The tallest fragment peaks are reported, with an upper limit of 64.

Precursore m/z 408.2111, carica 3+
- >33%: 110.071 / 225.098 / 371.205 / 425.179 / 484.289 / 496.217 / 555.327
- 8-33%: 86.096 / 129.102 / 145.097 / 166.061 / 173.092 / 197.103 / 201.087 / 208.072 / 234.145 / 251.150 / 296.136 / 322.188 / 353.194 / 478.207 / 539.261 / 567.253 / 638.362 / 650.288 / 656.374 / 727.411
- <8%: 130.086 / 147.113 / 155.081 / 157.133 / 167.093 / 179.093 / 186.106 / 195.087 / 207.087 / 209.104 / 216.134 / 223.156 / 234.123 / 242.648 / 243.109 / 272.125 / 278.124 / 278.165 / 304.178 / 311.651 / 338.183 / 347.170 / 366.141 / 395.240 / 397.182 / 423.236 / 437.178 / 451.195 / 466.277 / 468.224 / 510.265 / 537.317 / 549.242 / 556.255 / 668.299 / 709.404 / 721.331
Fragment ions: 147.113 y_1 | 234.145 y_2 | 371.205 y_3 | 186.106 y_3++ | 484.289 y_4 | 242.648 y_4++ | 555.327 y_5 | 278.165 y_5++ | 656.374 y_6 | 727.411 y_7 | 225.098 b_2 | 296.136 b_3 | 425.179 b_4 | 496.217 b_5 | 567.253 b_6 | 668.299 b_7 | 129.102 y_1-H2O | 130.086 y_1-NH3 | 216.134 y_2-H2O | 353.194 y_3-H2O | 466.277 y_4-H2O | 537.317 y_5-H2O | 638.362 y_6-H2O | 709.404 y_7-H2O | 207.087 b_2-H2O | 278.124 b_3-H2O | 478.207 b_5-H2O | 549.242 b_6-H2O | 650.288 b_7-H2O | 721.331 b_8-H2O | 197.103 a_2 | 397.182 a_4 | 468.224 a_5 | 539.261 a_6 | 145.097 int AT-CO | 155.081 int AT-H2O | 173.092 int AT | 201.087 int AE | 209.104 int HA | 223.156 int LH-CO | 251.150 int LH | 272.125 int AEA | 322.188 int ALH | 338.183 int LHS | 423.236 int TALH | 86.096 imm(L/I) | 110.071 imm(H)
Plausible peptides:
1. SHAEAATALHSK | 0.99
PTMs: none | Molecular formula: C51H83N17O18 | Calculated monoisotopic mass: 1221.6102 Da | Precursor error: +1.0 ppm | Bonds covered: 10 of 11 | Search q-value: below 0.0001 | Neutral mass: 1221.611 Da | Order not shown by the fragments: S1-H2

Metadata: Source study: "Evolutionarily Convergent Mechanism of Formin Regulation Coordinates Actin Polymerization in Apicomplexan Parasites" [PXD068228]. Derived from Toxoplasma gondii ME49. Conditions of this sample: strain: ME49; extract: in-gel tryptic digest. Cleaved with trypsin. What were the spectra measured on? Orbitrap Eclipse.